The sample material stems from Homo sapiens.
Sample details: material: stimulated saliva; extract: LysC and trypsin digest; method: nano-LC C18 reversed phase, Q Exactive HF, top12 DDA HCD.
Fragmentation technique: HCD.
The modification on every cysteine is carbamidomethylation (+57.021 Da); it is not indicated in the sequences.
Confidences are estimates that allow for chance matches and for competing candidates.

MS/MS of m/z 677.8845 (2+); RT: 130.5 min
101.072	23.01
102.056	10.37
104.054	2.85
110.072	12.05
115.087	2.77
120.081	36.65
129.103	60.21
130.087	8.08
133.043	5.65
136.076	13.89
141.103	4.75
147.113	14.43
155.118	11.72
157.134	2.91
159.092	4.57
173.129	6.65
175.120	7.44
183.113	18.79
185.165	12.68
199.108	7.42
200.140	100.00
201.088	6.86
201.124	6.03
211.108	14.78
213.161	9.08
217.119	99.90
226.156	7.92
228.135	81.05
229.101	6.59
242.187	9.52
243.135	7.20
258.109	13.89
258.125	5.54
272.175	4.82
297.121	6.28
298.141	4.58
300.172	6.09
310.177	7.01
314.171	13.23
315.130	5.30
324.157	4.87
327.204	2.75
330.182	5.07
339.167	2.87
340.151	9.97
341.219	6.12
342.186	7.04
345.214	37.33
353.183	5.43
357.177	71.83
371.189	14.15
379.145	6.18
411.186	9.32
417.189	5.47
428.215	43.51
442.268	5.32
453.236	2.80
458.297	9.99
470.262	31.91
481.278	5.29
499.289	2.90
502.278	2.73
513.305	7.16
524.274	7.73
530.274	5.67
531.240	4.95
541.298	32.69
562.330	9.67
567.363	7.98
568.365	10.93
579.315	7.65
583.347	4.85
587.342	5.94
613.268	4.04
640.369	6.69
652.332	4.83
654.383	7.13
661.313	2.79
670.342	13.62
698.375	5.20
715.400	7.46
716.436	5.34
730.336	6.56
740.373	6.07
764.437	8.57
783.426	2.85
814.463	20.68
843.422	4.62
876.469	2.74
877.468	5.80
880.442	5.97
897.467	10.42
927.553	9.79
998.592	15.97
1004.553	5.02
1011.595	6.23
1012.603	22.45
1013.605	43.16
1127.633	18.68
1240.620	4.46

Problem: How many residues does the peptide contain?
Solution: It contains 12 residues.

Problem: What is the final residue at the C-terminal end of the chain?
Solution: That is threonine (T).

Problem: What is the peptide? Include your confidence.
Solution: NLEAIVQEIKPT
Match probability: 99%

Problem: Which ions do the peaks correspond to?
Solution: 101.072 is imm Q, 102.056 is y1-H2O, 185.165 is internal IV-CO, 199.108 is y2-H2O, 200.140 is a2, 201.088 is internal EA, 211.108 is b2-NH3, 213.161 is internal IV, 217.119 is y2, 226.156 is internal KP, 228.135 is b2, 242.187 is internal IK, 243.135 is internal LE, 258.109 is internal QE, 314.171 is internal LEA, 327.204 is y3-H2O, 339.167 is b3-H2O, 340.151 is b3-NH3, 341.219 is internal IVQ, 345.214 is y3, 357.177 is b3, 411.186 is b4-NH3, 428.215 is b4, 458.297 is y4, 470.262 is internal IVQE, 499.289 is internal QEIK, 513.305 is a5, 524.274 is b5-NH3, 541.298 is b5, 587.342 is y5, 640.369 is b6, 698.375 is y6-NH3, 715.400 is y6, 814.463 is y7, 880.442 is b8-NH3, 897.467 is b8, 927.553 is y8, 998.592 is y9, 1127.633 is y10

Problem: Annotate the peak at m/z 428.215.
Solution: mz=428.215; ion=b4; description=the first 4 residues (NLEA), charge 1+